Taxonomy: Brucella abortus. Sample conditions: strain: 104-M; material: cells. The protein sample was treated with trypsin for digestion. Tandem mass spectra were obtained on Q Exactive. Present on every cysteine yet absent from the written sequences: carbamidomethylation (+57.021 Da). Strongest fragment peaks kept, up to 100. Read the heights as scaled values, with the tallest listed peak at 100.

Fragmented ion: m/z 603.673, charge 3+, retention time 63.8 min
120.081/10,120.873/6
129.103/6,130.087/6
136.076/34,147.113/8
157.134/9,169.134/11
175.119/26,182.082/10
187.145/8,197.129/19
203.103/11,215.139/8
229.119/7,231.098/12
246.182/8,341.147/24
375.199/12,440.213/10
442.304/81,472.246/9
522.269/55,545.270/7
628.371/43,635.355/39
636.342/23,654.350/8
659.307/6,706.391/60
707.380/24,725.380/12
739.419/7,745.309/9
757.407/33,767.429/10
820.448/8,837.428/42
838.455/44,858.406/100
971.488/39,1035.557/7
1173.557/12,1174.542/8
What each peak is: 147.113 = y1, 246.182 = y2, 442.304 = y4, 628.371 = y6, 757.407 = y7, 654.350 = b6, 767.429 = b7, 838.455 = b8, 129.103 = y1-H2O, 130.087 = y1-NH3, 636.342 = b6-H2O, 820.448 = b8-H2O, 1035.557 = b10-NH3, 341.147 = int PDQ, 440.213 = int PDQV
Peptide: LPDQVTLAITEADPVVK
Confidence: near certain, 99%
Alternatives: n/a
PTMs: none
Calculated monoisotopic mass: 1807.9931 Da
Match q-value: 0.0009
Observed mass: 1807.997 Da
Likely also present: LTDREQDIMAIFAER (3+, m/z 603.31): 175.119 = y1, 215.139 = b2, 375.199 = y3, 522.269 = y4, 635.355 = y5, 706.391 = y6, 837.428 = y7, 971.488 = b8, 1173.557 = b10